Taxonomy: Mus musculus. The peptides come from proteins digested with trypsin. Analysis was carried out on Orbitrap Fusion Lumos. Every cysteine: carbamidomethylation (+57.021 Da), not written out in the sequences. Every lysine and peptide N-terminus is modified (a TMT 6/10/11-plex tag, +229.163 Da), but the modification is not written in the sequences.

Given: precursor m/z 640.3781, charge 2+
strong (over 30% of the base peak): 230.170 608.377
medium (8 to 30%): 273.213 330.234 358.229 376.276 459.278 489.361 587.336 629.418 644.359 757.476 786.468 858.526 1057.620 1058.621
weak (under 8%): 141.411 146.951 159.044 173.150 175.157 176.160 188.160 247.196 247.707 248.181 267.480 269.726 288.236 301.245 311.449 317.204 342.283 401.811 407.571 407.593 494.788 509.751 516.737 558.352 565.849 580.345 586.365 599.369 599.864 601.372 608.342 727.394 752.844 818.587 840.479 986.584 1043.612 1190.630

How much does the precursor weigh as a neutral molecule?
Multiplying (m/z − 1.00728) by 2 gives a neutral mass of 1278.742 Da.

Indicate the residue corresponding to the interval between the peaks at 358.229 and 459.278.
The residue matching the gap of 101.049 is threonine (T), residue mass 101.048.

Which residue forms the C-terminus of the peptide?
Lysine, symbol K.

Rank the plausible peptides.
QTQGM(+15.99)IK
Est. probability: 99%

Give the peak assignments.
{"376.276": "y1", "489.361": "y2", "358.229": "b1", "459.278": "b2", "587.336": "b3", "644.359": "b4", "629.418": "y4-CH4SO", "757.476": "y5-CH4SO", "858.526": "y6-CH4SO", "727.394": "b5-CH4SO", "840.479": "b6-CH4SO", "330.234": "a1", "608.377": "precursor-CH4SO²⁺", "230.170": "cleaved tag"}

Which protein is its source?
Serine protease inhibitor A3K (Serpina3k, P07759), residues 186 to 192 (not unique: other genes encoding it, 3).

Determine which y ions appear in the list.
y1 and y2.